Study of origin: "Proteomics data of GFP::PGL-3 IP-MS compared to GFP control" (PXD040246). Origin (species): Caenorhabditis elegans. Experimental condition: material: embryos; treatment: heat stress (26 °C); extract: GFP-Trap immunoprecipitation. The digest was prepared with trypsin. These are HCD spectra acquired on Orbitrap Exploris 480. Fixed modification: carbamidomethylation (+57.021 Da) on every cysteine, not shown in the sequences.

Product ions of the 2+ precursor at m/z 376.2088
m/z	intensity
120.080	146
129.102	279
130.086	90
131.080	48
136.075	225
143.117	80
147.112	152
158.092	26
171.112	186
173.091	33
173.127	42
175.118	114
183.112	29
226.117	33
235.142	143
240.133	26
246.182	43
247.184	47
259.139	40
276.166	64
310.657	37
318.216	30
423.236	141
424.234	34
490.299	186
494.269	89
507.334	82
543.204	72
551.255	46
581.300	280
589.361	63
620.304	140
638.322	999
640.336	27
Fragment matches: 175.118 -> y1 +R, 276.166 -> y2 +T, 423.236 -> y3 +F, 494.269 -> y4 +A, 581.300 -> y5 +S, 638.322 -> y6 +G, 171.112 -> b2 +IG, 158.092 -> y1-NH3, 259.139 -> y2-NH3, 310.657 -> y6-H2O(2+), 240.133 -> b3-H2O, 143.117 -> a2, 120.080 -> immonium F
Call: IGSAFTR [0.99]
Mods: none | Molecular formula: C33H54N10O10 | Monoisotopic mass: 750.4024 Da | Error: +0.8 ppm | Share of listed intensity explained: 55% | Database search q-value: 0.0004 | Source protein: DNA topoisomerase 3 (top-3A, O61660) | Position in protein: 182-188 | Organism: Caenorhabditis elegans | Stretches of unproven order: none